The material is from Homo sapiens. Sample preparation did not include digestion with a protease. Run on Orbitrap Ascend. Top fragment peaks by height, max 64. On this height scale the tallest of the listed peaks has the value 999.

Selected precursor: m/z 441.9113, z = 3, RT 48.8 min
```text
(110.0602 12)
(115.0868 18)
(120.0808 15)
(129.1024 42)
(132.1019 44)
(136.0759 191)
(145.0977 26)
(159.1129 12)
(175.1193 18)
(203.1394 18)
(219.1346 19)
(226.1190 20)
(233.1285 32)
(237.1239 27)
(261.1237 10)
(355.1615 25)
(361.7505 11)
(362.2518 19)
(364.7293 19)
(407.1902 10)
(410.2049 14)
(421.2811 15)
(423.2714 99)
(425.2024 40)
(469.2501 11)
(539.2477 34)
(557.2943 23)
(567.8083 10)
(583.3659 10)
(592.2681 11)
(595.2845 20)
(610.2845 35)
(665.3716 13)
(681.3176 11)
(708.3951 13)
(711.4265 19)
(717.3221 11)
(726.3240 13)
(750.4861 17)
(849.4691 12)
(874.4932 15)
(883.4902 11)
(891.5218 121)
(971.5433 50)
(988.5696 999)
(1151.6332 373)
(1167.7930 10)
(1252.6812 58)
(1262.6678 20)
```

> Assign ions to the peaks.
175.1193 = y1 +R, 364.7293 = y6(2+), 891.5218 = y7 +Y, 988.5696 = y8 +P, 1151.6332 = y9 +Y, 1252.6812 = y10 +T, 583.3659 = y5-17, 711.4265 = y6-17, 874.4932 = y7-17, 971.5433 = y8-17, 567.8083 = y9-17(2+), 145.0977 = a2, 233.1285 = internal YP-28, 261.1237 = internal YP, 136.0759 = immonium Y

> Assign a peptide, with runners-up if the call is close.
ATYPYQVVRAR
Probability: 0.99

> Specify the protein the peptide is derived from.
Solute carrier family 25 member 32 (SLC25A32, Q9H2D1), residues 241 to 251.

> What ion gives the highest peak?
m/z 988.5696 represents y8, namely the last 8 residues (PYQVVRAR), charge 1+.

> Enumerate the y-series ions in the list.
y1, y6, y7, y8, y9 and y10.